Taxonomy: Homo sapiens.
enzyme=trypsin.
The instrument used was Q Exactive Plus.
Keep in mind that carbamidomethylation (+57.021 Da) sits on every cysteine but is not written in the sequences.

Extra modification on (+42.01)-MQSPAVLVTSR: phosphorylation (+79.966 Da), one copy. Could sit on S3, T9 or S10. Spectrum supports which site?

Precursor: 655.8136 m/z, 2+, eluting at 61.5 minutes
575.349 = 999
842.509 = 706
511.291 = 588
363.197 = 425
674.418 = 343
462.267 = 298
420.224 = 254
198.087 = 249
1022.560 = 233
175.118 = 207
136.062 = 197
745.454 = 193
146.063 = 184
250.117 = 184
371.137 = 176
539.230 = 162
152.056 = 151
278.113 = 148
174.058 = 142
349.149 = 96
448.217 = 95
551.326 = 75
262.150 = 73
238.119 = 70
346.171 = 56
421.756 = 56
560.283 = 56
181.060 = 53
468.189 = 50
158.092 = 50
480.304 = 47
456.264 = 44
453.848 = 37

(+42.01)-MQS(+79.97)PAVLVTSR, modified at S3. The ion evidence from y3 at 363.197, y5 at 575.349 and y8 at 842.509 matches a modified S3 and not a modification on T9. Compatible with y3 at 363.197, y5 at 575.349 and y8 at 842.509: S3. Not compatible: S10.

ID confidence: 99%
Annotation:
175.118,y1
262.150,y2
363.197,y3
462.267,y4
575.349,y5
674.418,y6
745.454,y7
842.509,y8
421.756,y8²⁺
174.058,b1
158.092,y1-NH3
346.171,y3-NH3
456.264,y9-H3PO4²⁺
560.283,y10-H2O²⁺
371.137,b3-H3PO4
468.189,b4-H3PO4
539.230,b5-H3PO4
146.063,a1